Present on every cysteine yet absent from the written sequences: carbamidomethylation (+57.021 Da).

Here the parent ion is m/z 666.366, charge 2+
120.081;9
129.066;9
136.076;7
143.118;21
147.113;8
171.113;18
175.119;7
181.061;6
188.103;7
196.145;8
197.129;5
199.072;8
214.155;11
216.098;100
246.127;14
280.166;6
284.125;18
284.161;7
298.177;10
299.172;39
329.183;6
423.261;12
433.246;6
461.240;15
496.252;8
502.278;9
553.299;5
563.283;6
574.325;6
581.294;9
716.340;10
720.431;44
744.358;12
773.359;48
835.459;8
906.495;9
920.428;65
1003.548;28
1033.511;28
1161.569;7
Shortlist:
1. TNLPADPSIYIK [0.99]
Calculated mass: 1330.7133 Da | Matched intensity: 47% | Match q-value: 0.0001 | Source protein: Outer membrane autotransporter barrel domain protein (HMPREF0397_1639, D5REK4)
Ion assignments: y1 at 147.113; y3 at 423.261; y6 at 720.431; y7 at 835.459; y8 at 906.495; y9 at 1003.548; y9 2+ at 502.278; b2 at 216.098; b3 at 329.183; b2-NH3 at 199.072; a2 at 188.103; internal PSI-H2O at 280.166; internal PAD at 284.125; internal PSI at 298.177; internal PSIY at 461.240; internal PSIYI at 574.325; internal PADPSI at 581.294; immonium Y at 136.076

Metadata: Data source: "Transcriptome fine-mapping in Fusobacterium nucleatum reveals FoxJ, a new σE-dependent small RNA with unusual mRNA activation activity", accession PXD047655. Species: Fusobacterium nucleatum subsp. nucleatum ATCC 23726. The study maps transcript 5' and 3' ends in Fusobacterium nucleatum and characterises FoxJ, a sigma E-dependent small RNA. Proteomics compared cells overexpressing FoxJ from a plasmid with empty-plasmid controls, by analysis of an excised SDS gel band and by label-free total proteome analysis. Sample conditions: strain: ATCC 23726; material: cells; genome: NZ_CP028109.1. The proteins had been digested by trypsin. The mass spectrometer used was Orbitrap Fusion, with HCD as the fragmentation method.